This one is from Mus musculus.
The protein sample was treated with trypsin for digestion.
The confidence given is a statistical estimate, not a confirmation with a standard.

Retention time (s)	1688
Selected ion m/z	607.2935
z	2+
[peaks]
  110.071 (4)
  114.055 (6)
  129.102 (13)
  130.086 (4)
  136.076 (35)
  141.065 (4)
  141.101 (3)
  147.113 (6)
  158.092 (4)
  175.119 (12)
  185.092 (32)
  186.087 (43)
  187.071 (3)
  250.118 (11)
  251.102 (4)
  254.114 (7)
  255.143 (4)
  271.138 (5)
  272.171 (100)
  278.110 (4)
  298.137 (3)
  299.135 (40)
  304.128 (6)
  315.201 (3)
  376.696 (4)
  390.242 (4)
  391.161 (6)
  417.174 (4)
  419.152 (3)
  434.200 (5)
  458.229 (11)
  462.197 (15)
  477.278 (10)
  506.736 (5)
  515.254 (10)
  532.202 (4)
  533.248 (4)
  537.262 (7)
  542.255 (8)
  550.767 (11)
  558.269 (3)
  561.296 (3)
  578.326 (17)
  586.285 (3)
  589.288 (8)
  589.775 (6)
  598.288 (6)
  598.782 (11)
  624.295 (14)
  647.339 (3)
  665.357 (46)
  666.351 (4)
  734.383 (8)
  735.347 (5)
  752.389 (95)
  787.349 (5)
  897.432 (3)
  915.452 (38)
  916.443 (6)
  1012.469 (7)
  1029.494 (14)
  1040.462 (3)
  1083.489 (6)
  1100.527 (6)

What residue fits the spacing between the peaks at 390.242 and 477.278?
The gap amounts to 87.036; the matching residue is serine (S) at residue mass 87.032.

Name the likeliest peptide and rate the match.
[Acetyl]-AANYSSTSSRK [confident]

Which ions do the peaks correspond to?
b1 (114.055) | y1-H2O (129.102) | y1-NH3 (130.086) | immonium Y (136.076) | y1 (147.113) | internal AN-CO (158.092) | b2 (185.092) | internal AN (186.087) | internal YS (251.102) | a3 (271.138) | b3 (299.135) | y7²⁺ (376.696) | y3 (390.242) | a4 (434.200) | y8²⁺ (458.229) | b4 (462.197) | y4 (477.278) | y9-NH3²⁺ (506.736) | y9²⁺ (515.254) | b5-NH3 (532.202) | y10-NH3²⁺ (542.255) | y10²⁺ (550.767) | y5-NH3 (561.296) | y5 (578.326) | prec-H2O²⁺ (598.288) | prec-NH3²⁺ (598.782) | y6 (665.357) | y7-H2O (734.383) | y7 (752.389) | y8 (915.452) | y9-NH3 (1012.469) | y9 (1029.494) | y10 (1100.527)